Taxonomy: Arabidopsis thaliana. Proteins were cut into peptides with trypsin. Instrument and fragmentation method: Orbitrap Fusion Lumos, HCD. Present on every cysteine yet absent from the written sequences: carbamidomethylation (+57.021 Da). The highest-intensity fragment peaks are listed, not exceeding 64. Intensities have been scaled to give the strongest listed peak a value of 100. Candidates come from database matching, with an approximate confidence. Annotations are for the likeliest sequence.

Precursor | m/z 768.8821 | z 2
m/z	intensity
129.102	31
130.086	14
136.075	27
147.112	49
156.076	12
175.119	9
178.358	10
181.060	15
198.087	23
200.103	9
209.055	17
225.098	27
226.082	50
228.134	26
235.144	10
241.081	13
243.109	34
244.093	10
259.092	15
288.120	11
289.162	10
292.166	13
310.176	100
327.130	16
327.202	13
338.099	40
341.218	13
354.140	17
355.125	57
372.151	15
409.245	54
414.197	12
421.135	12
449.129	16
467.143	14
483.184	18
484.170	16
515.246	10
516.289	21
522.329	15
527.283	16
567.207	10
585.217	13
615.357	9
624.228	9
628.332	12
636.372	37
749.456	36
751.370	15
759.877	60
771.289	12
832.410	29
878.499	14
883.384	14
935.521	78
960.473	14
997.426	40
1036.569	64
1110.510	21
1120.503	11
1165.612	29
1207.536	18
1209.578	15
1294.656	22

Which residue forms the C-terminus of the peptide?
Lysine, written K.

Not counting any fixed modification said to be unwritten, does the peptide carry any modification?
Negative.

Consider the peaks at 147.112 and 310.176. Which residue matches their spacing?
gap=163.064; residue=tyrosine (Y); residue mass=163.063

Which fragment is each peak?
147.112 y1 | 310.176 y2 | 409.245 y3 | 522.329 y4 | 636.372 y5 | 749.456 y6 | 878.499 y7 | 935.521 y8 | 1036.569 y9 | 1165.612 y10 | 1294.656 y11 | 243.109 b2 | 372.151 b3 | 129.102 y1-H2O | 130.086 y1-NH3 | 292.166 y2-H2O | 225.098 b2-H2O | 226.082 b2-NH3 | 354.140 b3-H2O | 355.125 b3-NH3 | 483.184 b4-H2O | 484.170 b4-NH3 | 585.217 b5-NH3 | 883.384 b8-H2O | 997.426 b9-H2O | 1110.510 b10-H2O | 1209.578 b11-H2O | 759.877 parent-H2O(2+) | 228.134 internal IN | 241.081 internal EE-H2O | 244.093 internal NE | 259.092 internal EE | 288.120 internal ETG | 327.202 internal NIV | 341.218 internal INI | 414.197 internal GEIN | 136.075 Y immonium

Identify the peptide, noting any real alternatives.
* QNEETGEINIVYK (99%)

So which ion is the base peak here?
m/z 310.176 is assigned as y2, that is, the last 2 residues (YK), charge 1+.

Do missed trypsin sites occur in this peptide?
No, none.